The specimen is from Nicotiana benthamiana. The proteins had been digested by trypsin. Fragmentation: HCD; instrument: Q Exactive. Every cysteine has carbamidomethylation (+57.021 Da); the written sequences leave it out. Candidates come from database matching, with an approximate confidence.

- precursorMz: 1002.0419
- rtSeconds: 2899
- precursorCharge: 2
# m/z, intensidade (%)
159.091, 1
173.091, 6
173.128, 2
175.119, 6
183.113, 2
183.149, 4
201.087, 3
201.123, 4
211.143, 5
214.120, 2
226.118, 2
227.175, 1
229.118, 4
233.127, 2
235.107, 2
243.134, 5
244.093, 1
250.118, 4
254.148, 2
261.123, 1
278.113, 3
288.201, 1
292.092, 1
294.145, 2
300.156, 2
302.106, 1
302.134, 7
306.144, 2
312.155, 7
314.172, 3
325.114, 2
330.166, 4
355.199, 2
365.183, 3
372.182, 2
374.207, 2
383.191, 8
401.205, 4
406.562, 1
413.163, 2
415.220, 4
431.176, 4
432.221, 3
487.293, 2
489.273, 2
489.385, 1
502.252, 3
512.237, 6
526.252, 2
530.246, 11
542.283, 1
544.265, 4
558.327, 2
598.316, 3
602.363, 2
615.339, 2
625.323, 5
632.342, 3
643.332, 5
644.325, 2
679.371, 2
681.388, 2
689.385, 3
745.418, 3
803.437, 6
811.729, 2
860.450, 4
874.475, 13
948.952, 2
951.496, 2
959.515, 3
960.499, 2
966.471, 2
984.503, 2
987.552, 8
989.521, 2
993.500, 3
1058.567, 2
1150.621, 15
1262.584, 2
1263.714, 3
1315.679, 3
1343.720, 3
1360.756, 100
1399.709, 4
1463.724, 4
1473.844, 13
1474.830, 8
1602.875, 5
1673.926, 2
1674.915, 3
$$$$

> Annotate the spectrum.
  173.091 int. TA
  175.119 y1
  183.149 int. LP-CO
  201.087 int. AE
  201.123 a2
  211.143 int. LP
  229.118 b2
  243.134 int. EL
  288.201 y2
  302.134 int. TAE
  312.155 b3-H2O
  314.172 int. AEL
  330.166 b3
  374.207 int. PIY
  383.191 b4-H2O
  401.205 b4
  415.220 int. TAEL
  487.293 int. LPIY
  489.273 y4
  502.252 a5
  512.237 b5-H2O
  530.246 b5
  558.327 int. PIYLA
  602.363 y5
  615.339 a6
  625.323 b6-H2O
  643.332 b6
  689.385 y6
  803.437 y7
  874.475 y8
  987.552 y9
  1150.621 y10
  1263.714 y11
  1343.720 y12-NH3
  1360.756 y12
  1473.844 y13
  1602.875 y14
  1673.926 y15

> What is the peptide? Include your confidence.
EVTAELPIYLANSLNSLR
Confidence: confident

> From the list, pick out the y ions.
y1, y2, y4, y5, y6, y7, y8, y9, y10, y11, y12, y13, y14 and y15.

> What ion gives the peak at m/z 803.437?
You are looking at y7 at m/z 803.437, which corresponds to the last 7 residues (NSLNSLR), charge 1+.